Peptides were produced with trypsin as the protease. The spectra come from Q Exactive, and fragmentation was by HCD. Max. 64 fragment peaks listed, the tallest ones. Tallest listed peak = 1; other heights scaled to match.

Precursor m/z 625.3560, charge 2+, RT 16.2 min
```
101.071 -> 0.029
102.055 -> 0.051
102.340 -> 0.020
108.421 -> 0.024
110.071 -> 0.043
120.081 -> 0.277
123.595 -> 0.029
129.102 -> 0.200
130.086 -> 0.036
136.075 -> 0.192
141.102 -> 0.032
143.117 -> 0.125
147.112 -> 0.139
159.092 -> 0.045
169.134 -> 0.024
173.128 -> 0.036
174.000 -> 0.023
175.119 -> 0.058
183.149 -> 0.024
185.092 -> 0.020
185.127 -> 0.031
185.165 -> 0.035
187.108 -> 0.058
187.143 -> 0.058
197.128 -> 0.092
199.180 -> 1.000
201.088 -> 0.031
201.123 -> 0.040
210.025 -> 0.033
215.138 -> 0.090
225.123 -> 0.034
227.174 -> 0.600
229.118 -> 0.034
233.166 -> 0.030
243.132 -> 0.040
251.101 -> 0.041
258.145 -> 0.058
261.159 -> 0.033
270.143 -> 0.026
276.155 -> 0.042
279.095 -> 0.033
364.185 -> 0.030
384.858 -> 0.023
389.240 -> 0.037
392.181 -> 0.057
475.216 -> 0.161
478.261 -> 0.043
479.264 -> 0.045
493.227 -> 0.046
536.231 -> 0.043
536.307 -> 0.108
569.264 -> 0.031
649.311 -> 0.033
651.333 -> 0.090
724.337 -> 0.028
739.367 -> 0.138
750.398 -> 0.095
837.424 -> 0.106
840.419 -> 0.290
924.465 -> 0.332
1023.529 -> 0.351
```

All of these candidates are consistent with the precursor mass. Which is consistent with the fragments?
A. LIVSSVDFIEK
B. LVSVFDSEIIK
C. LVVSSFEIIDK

LIVSSVDFIEK, candidate A.

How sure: 99%
Annotation:
147.112,y1
276.155,y2
389.240,y3
536.307,y4
651.333,y5
750.398,y6
837.424,y7
924.465,y8
1023.529,y9
227.174,b2
129.102,y1-H2O
130.086,y1-NH3
258.145,y2-H2O
199.180,a2
187.108,VS internal
215.138,IE-CO internal
225.123,IE-H2O internal
233.166,FI-CO internal
243.132,IE internal
261.159,FI internal
102.055,E immonium
120.081,F immonium